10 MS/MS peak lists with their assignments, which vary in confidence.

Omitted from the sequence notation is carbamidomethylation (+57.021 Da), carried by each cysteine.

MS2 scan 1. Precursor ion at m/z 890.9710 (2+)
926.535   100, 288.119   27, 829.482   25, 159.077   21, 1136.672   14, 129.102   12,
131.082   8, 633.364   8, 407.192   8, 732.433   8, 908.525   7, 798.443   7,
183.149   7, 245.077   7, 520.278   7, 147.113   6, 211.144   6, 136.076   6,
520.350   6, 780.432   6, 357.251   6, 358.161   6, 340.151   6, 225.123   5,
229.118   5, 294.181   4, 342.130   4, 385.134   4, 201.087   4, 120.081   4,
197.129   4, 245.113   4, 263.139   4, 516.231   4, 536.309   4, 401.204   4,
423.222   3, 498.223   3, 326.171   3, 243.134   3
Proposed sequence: SAELDEPLPPPDLLFK 99%
Order not fixed by the main ion series: S1-A2, P7-L8, P11-D12
Peak identities: y1 +K 147.113; y2 +F 294.181; y4 +LL 520.350; y6 +PD 732.433; y7 +P 829.482; y8 +P 926.535; y10 +PL 1136.672; y11²⁺ +E 633.364; b2 +SA 159.077; b3 +E 288.119; b4 +L 401.204; b5 +D 516.231; y1-H2O 129.102; y8-H2O 908.525; b5-H2O 498.223; a2 131.082; int PL-CO 183.149; int AE 201.087; int PL 211.144; int EL-H2O 225.123; int LD 229.118; int EL 243.134; int DE 245.077; int PDL 326.171; int ELD-H2O 340.151; int DEP 342.130; int ELD 358.161; int PPPD 407.192; int PPDL 423.222; int PPPDL 520.278; int PPDLL 536.309; immonium F 120.081

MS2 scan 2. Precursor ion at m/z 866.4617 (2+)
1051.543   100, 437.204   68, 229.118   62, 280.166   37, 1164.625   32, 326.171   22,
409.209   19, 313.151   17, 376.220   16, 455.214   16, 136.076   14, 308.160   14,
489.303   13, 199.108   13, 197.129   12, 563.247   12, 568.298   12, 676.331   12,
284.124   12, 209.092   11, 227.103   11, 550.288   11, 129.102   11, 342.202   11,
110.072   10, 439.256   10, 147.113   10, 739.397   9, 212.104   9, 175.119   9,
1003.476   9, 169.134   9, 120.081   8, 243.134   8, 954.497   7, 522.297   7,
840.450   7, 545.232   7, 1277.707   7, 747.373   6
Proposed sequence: EPVEILPNTSYIASAK 99%
Order not fixed by the main ion series: E1-P2, S10-Y11, A13-A15
Peak identities: y1 +K 147.113; y4 +ASA 376.220; y5 +I 489.303; y7 +SY 739.397; y8 +T 840.450; y9 +N 954.497; y10 +P 1051.543; y11 +L 1164.625; y12 +I 1277.707; b2 +EP 227.103; b3 +V 326.171; b4 +E 455.214; b5 +I 568.298; y1-H2O 129.102; b2-H2O 209.092; b3-H2O 308.160; b4-H2O 437.204; b5-H2O 550.288; a2 199.108; int PV-CO 169.134; int PV 197.129; int PN 212.104; int VE 229.118; int EI 243.134; int PNT 313.151; int VEI 342.202; int PVEI 439.256; int PNTSY 563.247; int PNTSYI 676.331; immonium Y 136.076

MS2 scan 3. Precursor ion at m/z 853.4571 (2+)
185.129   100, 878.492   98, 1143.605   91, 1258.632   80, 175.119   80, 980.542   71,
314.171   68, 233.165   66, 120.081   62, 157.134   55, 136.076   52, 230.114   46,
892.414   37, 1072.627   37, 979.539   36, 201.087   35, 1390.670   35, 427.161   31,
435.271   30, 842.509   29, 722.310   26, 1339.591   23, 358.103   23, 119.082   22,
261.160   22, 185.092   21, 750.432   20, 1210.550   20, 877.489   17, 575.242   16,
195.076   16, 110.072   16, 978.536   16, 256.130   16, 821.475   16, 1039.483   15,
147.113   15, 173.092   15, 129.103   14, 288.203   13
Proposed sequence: TQTTAMPDSISLSLIK 60%
Peak identities: y1 +K 147.113; y10 1072.627; b2 +TQ 230.114; y1-H2O 129.103

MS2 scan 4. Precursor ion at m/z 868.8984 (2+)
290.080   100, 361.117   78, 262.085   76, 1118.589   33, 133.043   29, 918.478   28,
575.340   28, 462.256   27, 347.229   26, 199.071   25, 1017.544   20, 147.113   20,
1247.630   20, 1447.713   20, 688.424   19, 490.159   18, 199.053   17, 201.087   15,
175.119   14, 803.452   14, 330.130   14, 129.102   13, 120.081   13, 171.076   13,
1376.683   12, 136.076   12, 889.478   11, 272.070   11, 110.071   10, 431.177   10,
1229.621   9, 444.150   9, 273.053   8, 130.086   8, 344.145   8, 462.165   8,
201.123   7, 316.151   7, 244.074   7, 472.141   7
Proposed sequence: CEAEETVDDILDSLK 99%
Order not fixed by the main ion series: C1-E2, S13-L14
Peak identities: y1 +K 147.113; y3 +SL 347.229; y4 +D 462.256; y5 +L 575.340; y6 +I 688.424; y7 +D 803.452; y8 +D 918.478; y9 +V 1017.544; y10 +T 1118.589; y11 +E 1247.630; y12 +E 1376.683; y13 +A 1447.713; b2 +CE 290.080; b3 +A 361.117; b4 +E 490.159; y1-H2O 129.102; y1-NH3 130.086; y11-H2O 1229.621; b2-H2O 272.070; a1 133.043; a2 262.085; a4 462.165; int EA 201.087; int TV 201.123; int TVD 316.151; int EAE 330.130; int DDI 344.145; int AEET 431.177

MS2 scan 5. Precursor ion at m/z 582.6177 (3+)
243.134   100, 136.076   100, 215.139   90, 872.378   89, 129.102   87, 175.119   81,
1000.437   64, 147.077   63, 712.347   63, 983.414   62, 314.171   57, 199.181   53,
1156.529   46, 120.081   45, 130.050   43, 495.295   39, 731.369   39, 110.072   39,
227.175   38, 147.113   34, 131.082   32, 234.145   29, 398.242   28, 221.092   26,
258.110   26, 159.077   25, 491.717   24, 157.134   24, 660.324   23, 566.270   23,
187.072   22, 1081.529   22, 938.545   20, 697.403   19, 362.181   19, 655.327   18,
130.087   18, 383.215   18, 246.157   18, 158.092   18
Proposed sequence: LEALYGVQCGSGQHAR 99%
Order not fixed by the main ion series: L1-E2, L4-Y5, G6-V7, S11-Q13
Peak identities: y1 +R 175.119; y2 +A 246.157; y3 +H 383.215; y6 +SGQ 655.327; y7 +G 712.347; y8 +C 872.378; y9 +Q 1000.437; y11 +GV 1156.529; b2 +LE 243.134; b3 +A 314.171; y1-NH3 158.092; y9-NH3 983.414; y9-H2O²⁺ 491.717; a2 215.139; int YG 221.092; immonium H 110.072; immonium Y 136.076

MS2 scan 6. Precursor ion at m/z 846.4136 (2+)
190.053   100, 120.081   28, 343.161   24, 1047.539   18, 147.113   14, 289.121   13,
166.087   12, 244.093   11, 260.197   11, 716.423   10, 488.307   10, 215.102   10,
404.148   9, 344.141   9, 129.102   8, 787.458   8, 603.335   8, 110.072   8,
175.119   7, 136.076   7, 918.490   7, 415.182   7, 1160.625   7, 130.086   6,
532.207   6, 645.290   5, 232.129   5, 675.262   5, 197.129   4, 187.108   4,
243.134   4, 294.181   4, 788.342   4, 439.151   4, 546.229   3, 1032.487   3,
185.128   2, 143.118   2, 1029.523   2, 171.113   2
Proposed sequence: (ac)-M(ox)VDQIEMALDDIIK 99%
Order not fixed by the main ion series: D11-I12
Peak identities: y1 +K 147.113; y2 +I 260.197; y4 +DI 488.307; y5 +D 603.335; y6 +L 716.423; y7 +A 787.458; y8 +M 918.490; y9 +E 1047.539; y10 +I 1160.625; b1 +(ac)-M(ox) 190.053; b2 +V 289.121; b3 +D 404.148; b4 +Q 532.207; b5 +I 645.290; y1-H2O 129.102; y1-NH3 130.086; y9-H2O 1029.523; int AL 185.128; int VD-CO 187.108; int VD 215.102; int IE 243.134; int DQ 244.093; int VDQ 343.161; int ALDD 415.182

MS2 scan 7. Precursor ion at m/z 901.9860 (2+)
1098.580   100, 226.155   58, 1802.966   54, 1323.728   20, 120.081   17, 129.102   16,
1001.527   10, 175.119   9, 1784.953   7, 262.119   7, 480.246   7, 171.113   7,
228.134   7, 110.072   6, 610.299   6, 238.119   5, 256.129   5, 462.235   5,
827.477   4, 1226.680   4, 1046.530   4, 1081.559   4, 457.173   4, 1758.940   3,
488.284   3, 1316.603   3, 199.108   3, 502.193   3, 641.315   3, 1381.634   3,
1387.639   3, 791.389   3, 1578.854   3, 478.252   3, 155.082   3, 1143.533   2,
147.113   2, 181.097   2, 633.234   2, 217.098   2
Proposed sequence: (pyro)-QLGPTPKPPLSSELAER 99%
Order not fixed by the main ion series: Q1-L2, G3-T5, P9-L10, S11-E13, L14-E16
Peak identities: y1 +R 175.119; y4 +LAE 488.284; y7 +SSE 791.389; y9 +PL 1001.527; y10 +P 1098.580; y11 +K 1226.680; y12 +P 1323.728; y15 +GPT 1578.854; b5 480.246; y10-NH3 1081.559; b5-H2O 462.235; precursor 1802.966; int GP 155.082; int LG 171.113; int PT-H2O 181.097; int PT 199.108; int PK 226.155; int GPT-H2O 238.119; int GPT 256.129

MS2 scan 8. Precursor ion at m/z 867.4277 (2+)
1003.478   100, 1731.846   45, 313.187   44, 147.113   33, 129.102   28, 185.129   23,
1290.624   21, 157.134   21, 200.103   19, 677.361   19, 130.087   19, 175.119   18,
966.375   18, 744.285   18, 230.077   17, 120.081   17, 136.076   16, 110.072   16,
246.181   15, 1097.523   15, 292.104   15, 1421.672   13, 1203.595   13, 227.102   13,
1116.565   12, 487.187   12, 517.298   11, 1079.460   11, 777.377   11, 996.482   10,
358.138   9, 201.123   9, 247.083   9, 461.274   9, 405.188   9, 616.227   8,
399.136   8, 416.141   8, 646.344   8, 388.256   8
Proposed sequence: LAQMSSLPEMEEQLK 99%
Order not fixed by the main ion series: L1-A2, P8-E9, Q13-L14
Peak identities: y1 +K 147.113; y3 +QL 388.256; y4 +E 517.298; y5 +E 646.344; y6 +M 777.377; y8 +PE 1003.478; y9 +L 1116.565; y10 +S 1203.595; y11 +S 1290.624; y12 +M 1421.672; b2 +LA 185.129; b3 +Q 313.187; y1-H2O 129.102; y1-NH3 130.087; a2 157.134; int AQ 200.103; int SL 201.123; int PE 227.102; int PEME 487.187; int PEMEE 616.227; int PEMEEQ 744.285

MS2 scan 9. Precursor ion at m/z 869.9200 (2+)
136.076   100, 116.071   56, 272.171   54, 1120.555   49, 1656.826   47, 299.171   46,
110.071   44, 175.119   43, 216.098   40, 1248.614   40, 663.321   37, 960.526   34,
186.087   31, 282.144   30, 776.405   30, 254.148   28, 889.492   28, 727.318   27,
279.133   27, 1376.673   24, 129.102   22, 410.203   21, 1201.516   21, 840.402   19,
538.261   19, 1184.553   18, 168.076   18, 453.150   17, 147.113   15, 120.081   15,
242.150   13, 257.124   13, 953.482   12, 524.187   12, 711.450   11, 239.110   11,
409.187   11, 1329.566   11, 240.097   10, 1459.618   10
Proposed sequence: QGIQQCALINQYM(ox)R 99%
Order not fixed by the main ion series: Q1-G2, C6-A7, N10-M13
Peak identities: y1 +R 175.119; y5 727.318; y6 +I 840.402; y7 +L 953.482; y9 +CA 1184.553; b2 +QG 186.087; b3 +I 299.171; y5-CH4SO 663.321; y6-CH4SO 776.405; y7-CH4SO 889.492; y8-CH4SO 960.526; y9-CH4SO 1120.555; y10-CH4SO 1248.614; y11-CH4SO 1376.673; b2-H2O 168.076; b3-NH3 282.144; b4-NH3 410.203; b5-NH3 538.261; immonium Y 136.076

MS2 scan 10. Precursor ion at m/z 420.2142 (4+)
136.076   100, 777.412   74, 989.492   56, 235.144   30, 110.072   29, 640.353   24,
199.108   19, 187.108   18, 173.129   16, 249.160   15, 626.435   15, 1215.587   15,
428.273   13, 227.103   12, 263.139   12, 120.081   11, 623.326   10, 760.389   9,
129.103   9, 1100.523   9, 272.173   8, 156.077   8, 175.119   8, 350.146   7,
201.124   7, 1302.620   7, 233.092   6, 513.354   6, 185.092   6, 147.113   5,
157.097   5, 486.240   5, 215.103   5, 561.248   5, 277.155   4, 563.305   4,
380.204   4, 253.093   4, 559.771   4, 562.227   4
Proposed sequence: VYLSPEPDHPDRPR 99%
Protein match: Protein phosphatase methylesterase 1 (LOC118278094, A0A2H1X4G4) | Location: 61-74 | Order not fixed by the main ion series: V1-Y2, P7-D8, P10-D11
Peak identities: y1 +R 175.119; y2 +P 272.173; y3 +R 428.273; y5 +PD 640.353; y6 +H 777.412; y8 +PD 989.492; y9²⁺ +E 559.771; y10 +P 1215.587; y11 +S 1302.620; b2 +VY 263.139; y5-NH3 623.326; y6-NH3 760.389; y6-H2O²⁺ 380.204; y8-H2O²⁺ 486.240; y9-H2O 1100.523; a2 235.144; int SP-CO 157.097; int LS-CO 173.129; int SP 185.092; int PE-CO 199.108; int LS 201.124; int PE 227.103; int YL-CO 249.160; int DH 253.093; int YL 277.155; int PDH 350.146; int PDHPD 562.227; immonium H 110.072; immonium Y 136.076

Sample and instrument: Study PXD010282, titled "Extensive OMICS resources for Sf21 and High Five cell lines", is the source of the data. The study covers Spodoptera frugiperda and Trichoplusia ni. The enzyme used for digestion was trypsin. Note that fragments of known charge are reported as if singly charged.